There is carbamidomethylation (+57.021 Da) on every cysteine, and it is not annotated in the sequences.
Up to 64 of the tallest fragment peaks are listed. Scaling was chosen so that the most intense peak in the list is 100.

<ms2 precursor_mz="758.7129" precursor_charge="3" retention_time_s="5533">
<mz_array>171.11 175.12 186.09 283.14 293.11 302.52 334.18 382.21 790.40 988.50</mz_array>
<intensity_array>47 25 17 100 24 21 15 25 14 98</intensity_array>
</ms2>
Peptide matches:
1. AVYEPGQVVEVDPTSMHLFR (prob. 0.90)
Modifications: none
Formula: C102H156N26O31S
Precursor error: +0.8 ppm
Matched intensity: 95%
Bonds covered: 5 of 19
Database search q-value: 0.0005
Order not fixed by the main ion series: A1-V2, E4-D12, P13-T14, S15-F19
Annotation: 175.12 y1, 790.40 y6, 988.50 y8, 171.11 b2, 334.18 b3, 186.09 int. GQ, 283.14 int. PGQ, 293.11 int. YE, 382.21 int. PGQV

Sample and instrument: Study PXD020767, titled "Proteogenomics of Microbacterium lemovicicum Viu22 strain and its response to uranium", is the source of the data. The sample material stems from Microbacterium sp. LEw-1055. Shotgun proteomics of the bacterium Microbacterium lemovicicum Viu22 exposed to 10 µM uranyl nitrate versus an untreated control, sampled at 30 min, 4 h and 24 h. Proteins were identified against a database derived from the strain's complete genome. The protein sample was treated with trypsin for digestion. The experiment used Q Exactive HF as its mass spectrometer.